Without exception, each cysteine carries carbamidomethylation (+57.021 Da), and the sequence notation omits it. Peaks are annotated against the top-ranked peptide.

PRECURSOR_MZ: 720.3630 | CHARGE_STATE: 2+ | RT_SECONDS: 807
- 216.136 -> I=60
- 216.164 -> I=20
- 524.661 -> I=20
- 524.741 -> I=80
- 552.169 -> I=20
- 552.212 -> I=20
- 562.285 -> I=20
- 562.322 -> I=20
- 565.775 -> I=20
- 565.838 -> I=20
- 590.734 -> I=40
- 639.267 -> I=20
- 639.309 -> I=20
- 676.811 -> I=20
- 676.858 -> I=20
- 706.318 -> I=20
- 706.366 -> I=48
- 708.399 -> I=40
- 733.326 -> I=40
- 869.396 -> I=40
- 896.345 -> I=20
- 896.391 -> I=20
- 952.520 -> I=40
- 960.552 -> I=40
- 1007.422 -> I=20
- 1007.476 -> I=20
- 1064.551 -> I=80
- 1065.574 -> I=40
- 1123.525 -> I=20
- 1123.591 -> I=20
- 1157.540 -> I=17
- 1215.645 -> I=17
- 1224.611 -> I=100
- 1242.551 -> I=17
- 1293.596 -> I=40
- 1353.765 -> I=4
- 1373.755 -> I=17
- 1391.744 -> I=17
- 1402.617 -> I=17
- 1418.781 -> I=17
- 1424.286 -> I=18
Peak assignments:
1064.551	y9
1224.611	y10
676.858	y11²⁺
216.136	b2
733.326	b6
896.391	b7
1123.525	b9
1293.596	b11
Best candidate: SKCDELYVQVAK (prob. 0.99)
Residues whose order the peaks leave open: D4-L6, V8-Q9, V10-A11

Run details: Cleaved with trypsin. The measurements were made on TripleTOF 6600+.